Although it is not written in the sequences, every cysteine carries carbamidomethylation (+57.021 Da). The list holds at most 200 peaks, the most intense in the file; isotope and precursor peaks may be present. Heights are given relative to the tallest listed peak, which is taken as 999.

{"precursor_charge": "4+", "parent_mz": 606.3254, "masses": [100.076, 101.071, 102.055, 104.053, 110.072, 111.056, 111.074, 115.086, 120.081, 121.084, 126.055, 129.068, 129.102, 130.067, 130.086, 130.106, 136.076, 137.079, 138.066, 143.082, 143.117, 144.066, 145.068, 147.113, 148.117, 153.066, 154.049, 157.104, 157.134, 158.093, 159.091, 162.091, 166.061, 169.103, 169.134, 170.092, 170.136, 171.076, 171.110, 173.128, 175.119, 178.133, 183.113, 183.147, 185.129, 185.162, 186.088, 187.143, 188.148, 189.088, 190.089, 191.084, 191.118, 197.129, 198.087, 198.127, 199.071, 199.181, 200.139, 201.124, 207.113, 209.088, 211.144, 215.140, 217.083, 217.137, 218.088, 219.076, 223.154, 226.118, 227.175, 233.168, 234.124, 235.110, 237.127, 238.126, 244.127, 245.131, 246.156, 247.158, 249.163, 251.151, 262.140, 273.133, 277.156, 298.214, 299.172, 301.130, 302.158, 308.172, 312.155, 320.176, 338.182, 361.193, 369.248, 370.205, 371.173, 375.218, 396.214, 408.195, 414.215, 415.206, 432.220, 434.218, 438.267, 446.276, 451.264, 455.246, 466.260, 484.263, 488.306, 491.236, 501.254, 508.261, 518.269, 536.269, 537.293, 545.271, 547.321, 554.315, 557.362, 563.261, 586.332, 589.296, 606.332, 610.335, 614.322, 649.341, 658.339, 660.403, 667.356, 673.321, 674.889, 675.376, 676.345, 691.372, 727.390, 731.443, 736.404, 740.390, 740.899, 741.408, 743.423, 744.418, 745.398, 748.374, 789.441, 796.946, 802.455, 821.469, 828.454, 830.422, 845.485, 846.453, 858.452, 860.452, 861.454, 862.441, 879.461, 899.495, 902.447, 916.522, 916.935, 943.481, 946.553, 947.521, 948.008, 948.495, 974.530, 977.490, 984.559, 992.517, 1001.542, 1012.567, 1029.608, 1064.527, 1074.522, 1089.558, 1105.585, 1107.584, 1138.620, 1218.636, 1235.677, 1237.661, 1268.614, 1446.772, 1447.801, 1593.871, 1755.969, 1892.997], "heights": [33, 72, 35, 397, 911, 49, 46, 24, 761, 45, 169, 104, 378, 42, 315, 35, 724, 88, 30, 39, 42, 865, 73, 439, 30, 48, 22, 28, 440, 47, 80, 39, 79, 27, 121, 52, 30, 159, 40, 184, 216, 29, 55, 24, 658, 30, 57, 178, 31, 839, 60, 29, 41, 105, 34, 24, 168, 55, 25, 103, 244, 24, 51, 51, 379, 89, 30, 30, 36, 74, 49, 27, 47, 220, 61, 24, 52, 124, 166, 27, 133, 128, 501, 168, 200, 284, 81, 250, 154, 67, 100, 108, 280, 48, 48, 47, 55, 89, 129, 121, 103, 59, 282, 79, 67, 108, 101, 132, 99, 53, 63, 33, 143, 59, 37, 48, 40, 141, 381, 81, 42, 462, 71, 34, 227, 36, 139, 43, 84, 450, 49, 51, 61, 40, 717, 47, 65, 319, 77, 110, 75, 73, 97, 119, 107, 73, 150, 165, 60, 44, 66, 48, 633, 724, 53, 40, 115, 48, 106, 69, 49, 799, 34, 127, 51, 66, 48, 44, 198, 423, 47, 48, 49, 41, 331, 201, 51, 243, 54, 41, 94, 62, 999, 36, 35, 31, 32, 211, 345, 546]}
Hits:
1) DTLSIHYLMLPHVREELIDK [almost certain]
Monoisotopic mass: 2421.2726 Da
Precursor mass error: -0.1 ppm
Protein: Isoleucine--tRNA ligase, cytoplasmic (Iars1, F1LS86)
Order not fixed by the main ion series: D1-T2, L3-I5, H12-E16
Marked peaks: 102.055 imm(E), 104.053 imm(M), 110.072 imm(H), 111.074 imm(H) M+1, 129.102 y1-H2O, 130.086 y1-NH3, 130.106 y1-H2O M+1, 136.076 imm(Y), 137.079 imm(Y) M+1, 147.113 y1, 148.117 y1 M+1, 189.088 a2, 190.089 a2 M+1, 199.071 b2-H2O, 217.083 b2, 218.088 b2 M+1, 244.127 y2-H2O, 262.140 y2, 312.155 b3-H2O, 338.182 internal-SIH, 375.218 y3, 408.195 internal-YLM, 414.215 internal-IHY, 451.264 internal-LSIH, 488.306 y4, 649.341 b6-H2O, 674.889 y11++, 740.390 y12++, 740.899 y12++ M+1, 741.408 y12++ M+2, 748.374 internal-PHVREE, 796.946 y13++, 830.422 b14-NH3++, 943.481 b8, 1074.522 b9, 1138.620 y9, 1218.636 y10-NH3, 1235.677 y10, 1755.969 y14, 1892.997 y15

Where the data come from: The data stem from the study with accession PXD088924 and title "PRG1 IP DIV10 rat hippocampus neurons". The sample is from Rattus norvegicus. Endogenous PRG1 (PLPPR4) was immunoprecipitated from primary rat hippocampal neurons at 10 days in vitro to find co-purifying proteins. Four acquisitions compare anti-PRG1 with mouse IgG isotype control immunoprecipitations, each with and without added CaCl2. Experimental condition: material: primary hippocampal neurons, immunoprecipitate; time: 10 days in vitro. The proteins were cleaved with trypsin. Measured on Q Exactive HF-X. Charge deconvolution was applied to those fragments whose charge was readable.